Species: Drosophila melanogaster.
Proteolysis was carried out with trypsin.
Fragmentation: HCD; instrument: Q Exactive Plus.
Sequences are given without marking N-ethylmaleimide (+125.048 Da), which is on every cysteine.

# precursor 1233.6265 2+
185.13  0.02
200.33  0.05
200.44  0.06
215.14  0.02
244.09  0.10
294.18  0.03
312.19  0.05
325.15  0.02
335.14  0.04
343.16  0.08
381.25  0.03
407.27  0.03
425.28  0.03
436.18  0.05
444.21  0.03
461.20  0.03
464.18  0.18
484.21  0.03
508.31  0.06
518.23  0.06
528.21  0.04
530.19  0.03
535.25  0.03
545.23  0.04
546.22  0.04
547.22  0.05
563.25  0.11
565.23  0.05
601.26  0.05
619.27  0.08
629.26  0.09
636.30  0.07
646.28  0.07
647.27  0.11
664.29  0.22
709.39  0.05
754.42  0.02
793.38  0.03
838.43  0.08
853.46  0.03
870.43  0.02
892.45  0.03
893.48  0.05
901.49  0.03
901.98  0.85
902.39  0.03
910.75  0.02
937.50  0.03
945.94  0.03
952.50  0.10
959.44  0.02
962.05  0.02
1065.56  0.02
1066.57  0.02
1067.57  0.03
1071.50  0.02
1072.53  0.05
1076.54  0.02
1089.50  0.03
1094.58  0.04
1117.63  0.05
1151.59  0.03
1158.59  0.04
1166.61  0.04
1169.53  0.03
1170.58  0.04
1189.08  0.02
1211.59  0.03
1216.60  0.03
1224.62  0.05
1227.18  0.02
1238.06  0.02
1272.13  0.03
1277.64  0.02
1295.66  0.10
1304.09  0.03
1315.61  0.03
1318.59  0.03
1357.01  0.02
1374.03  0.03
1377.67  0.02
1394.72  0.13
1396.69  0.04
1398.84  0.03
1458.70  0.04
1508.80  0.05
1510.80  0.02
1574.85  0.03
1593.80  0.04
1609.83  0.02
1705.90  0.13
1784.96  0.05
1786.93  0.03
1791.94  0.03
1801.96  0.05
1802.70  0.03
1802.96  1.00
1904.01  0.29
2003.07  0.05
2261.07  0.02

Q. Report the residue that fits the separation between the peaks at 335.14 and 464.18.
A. The gap amounts to 129.04; the matching residue is glutamate (E) at residue mass 129.04.

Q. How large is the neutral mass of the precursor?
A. The m/z less the proton mass (1.00728), all multiplied by 2, is 2465.238 Da.

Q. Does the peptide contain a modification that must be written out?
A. Yes. Modification list: deamidation on Q12.

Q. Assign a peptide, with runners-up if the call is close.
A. GYNEVTPPTLVQ[+0.9840]TQVEGGSTLFK
Est. probability: 0.98
Other possibilities: none close

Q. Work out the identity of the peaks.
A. 215.14 [int(TL)], 244.09 [int(NE)], 294.18 [y(2)], 312.19 [int(PTL)], 325.15 [int(NEV-H2O)], 335.14 [b(3)], 343.16 [int(NEV)], 407.27 [y(3)], 436.18 [a(4)], 444.21 [int(NEVT)], 464.18 [b(4)], 508.31 [y(4)], 535.25 [a(5)], 545.23 [b(5)-H2O], 546.22 [b(5)-NH3], 563.25 [b(5)], 636.30 [a(6)], 646.28 [b(6)-H2O], 647.27 [b(6)-NH3], 664.29 [b(6)], 709.39 [y(7)], 838.43 [y(8)], 853.46 [y(16)++], 893.48 [y(17)-NH3++], 901.98 [y(17)++], 937.50 [y(9)], 952.50 [y(18)++], 959.44 [b(9)], 1065.56 [y(10)], 1066.57 [y(20)++], 1072.53 [b(10)], 1166.61 [y(11)], 1224.62 [p-H2O++], 1277.64 [y(12)-H2O], 1295.66 [y(12)], 1394.72 [y(13)], 1705.90 [y(16)], 1784.96 [y(17)-H2O], 1802.96 [y(17)], 1904.01 [y(18)], 2003.07 [y(19)]

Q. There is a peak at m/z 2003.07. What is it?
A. The ion observed at m/z 2003.07 is y(19). It represents the last 19 residues (VTPPTLVQTQVEGGSTLFK), charge 1+.